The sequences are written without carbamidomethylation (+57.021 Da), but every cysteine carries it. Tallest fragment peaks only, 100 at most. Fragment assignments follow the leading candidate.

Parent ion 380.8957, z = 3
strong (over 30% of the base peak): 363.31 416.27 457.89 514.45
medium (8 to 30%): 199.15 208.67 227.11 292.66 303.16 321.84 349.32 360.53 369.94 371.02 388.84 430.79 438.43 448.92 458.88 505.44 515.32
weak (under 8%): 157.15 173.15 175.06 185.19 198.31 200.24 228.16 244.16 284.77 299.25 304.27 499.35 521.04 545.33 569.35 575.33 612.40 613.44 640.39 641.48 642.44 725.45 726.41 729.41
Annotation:
ion	m/z
y1+	175.06
b4++	208.67
y6++	363.31
b7++	371.02
b4+	416.27
y9++	514.45
y6+	725.45
y6+ M+1	726.41
Candidate: IGNMARPLLR - uncertain or VGEPKDVIRK - outside chance
Another sequence also explains some of the peaks.
Neutral mass: 1139.665 Da

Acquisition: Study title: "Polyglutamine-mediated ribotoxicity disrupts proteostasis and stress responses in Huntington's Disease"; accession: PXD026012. Organisms in this study: Homo sapiens and Mus musculus. Conditions of this sample: method: CID, ion trap MS/MS peak list (MaxQuant). Peptides were produced with trypsin as the protease. Fragment tolerance: 0.5 m/z.